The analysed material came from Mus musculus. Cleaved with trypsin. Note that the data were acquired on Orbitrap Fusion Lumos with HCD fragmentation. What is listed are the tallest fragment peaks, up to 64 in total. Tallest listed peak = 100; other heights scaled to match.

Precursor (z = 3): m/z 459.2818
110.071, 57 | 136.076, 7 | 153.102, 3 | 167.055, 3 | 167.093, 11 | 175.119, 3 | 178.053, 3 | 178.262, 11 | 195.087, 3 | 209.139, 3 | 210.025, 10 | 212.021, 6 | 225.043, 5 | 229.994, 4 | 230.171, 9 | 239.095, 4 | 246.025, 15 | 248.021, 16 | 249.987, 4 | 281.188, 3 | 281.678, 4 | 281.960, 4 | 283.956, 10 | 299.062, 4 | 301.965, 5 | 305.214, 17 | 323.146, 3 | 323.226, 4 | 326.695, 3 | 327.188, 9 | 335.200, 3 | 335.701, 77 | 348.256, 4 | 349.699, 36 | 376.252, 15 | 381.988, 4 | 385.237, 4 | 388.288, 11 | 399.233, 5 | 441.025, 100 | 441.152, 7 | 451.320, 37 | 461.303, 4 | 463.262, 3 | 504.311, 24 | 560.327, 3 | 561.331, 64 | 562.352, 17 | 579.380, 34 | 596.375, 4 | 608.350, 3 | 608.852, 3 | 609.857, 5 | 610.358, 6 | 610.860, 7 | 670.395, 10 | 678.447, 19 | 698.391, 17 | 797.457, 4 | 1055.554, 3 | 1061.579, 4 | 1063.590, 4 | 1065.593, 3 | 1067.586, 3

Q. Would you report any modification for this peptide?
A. Yes. To report: a TMTpro tag on the N-terminus and a TMTpro tag on K7.

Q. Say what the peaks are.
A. 451.320 is y1, 579.380 is y2, 678.447 is y3, 376.252 is b1, 504.311 is b2, 561.331 is b3, 698.391 is b4, 349.699 is b4^2, 797.457 is b5, 399.233 is b5^2, 463.262 is b6^2, 562.352 is y2-NH3, 281.678 is y2-NH3^2, 348.256 is a1, 670.395 is a4, 167.093 is int GH-CO, 195.087 is int GH, 323.146 is int QGH, 110.071 is immonium H, 305.214 is whole tag

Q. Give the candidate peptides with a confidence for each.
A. (+304.21)-AQGHVQK(+304.21), probability 0.99

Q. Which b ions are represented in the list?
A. b1, b2, b3, b4, b5 and b6.